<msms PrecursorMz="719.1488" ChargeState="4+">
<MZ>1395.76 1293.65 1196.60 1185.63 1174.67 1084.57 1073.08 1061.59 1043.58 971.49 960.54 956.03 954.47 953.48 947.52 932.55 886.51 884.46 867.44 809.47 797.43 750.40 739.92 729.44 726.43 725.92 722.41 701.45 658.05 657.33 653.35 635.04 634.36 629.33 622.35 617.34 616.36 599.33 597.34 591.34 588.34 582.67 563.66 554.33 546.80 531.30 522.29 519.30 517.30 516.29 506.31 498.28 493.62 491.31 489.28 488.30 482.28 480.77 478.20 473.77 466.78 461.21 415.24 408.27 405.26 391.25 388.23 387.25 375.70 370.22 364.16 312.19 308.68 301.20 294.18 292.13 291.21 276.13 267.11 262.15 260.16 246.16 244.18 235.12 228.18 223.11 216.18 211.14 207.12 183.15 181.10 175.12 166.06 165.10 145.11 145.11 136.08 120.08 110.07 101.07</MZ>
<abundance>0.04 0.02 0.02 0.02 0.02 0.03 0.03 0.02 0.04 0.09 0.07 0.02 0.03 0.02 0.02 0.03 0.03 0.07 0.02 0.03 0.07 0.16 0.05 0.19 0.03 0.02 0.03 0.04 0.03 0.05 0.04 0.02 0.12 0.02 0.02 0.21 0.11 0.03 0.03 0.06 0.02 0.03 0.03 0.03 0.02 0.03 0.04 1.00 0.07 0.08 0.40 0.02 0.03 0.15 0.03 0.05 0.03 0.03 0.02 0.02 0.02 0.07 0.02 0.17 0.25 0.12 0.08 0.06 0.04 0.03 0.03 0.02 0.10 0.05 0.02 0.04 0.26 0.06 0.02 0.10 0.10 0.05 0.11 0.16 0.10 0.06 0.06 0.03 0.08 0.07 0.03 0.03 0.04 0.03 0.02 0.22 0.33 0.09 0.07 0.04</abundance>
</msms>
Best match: (itraq4)-VFQPLPHENK(itraq4)PLTLSSYQTNK(itraq4) (secure)
Formula: C123[13C]9H209N32[15N]3O36
Calculated monoisotopic mass: 2872.5812 Da
Precursor error: -5.3 ppm
Explained intensity: 77%
Taxon: Mus musculus
Residues whose order the peaks leave open: P6-H7, N9-K10, P11-L12
Assigned peaks:
- 519.30: b3
- 506.31: y3
- 136.08: immonium Y
- 291.21: y1
- 405.26: y2
- 145.11: cleaved tag
- 617.34: y4-NH3
- 729.44: b5
- 235.12: internal PH
- 750.40: internal PHENK(itraq4)
- 491.31: a3
- 391.25: b2
- 634.36: y4
- 244.18: b1
- 616.36: b4
- 308.68: y4-H2O^2+
- 120.08: immonium F
- 971.49: y7
- 207.12: internal PH-CO
- 388.23: y2-NH3
- 516.29: internal ENK(itraq4)
- 183.15: internal PL-CO
- 110.07: immonium H
- 884.46: y6
- 797.43: y5
- 387.25: y2-H2O
- 276.13: internal FQ
- 216.18: a1
- 488.30: y3-H2O
- 739.92: b10^2+
- 101.07: immonium Q
- 701.45: a5
- 1395.76: y11
- 653.35: internal HENK(itraq4)
- 292.13: internal YQ
- 482.28: b7^2+
- 563.66: b12^3+
- 211.14: internal PL
- 1084.57: y8
- 364.16: internal PHE
- 493.62: b10^3+
- 597.34: b13^3+
- 599.33: b4-NH3
- 886.51: b13-H2O^2+
- 809.47: b6-NH3
- 954.47: y7-NH3
- 489.28: y3-NH3
- 1073.08: y16^2+
- 478.20: internal PHEN
- 312.19: internal PLT
- 635.04: b14^3+
- 956.03: y14^2+
- 1185.63: y9
- 867.44: y6-NH3
- 267.11: internal HE
- 953.48: y7-H2O
- 473.77: b7-NH3^2+
- 294.18: internal PLT-H2O
- 498.28: internal ENK(itraq4)-H2O
- 546.80: b8^2+

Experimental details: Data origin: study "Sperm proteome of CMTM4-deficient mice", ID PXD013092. Species: Mus musculus. Sample details: material: sperm; itraq mix: Cmtm4 knockout and wild type. Cleaved with trypsin. The spectra were recorded on Q Exactive.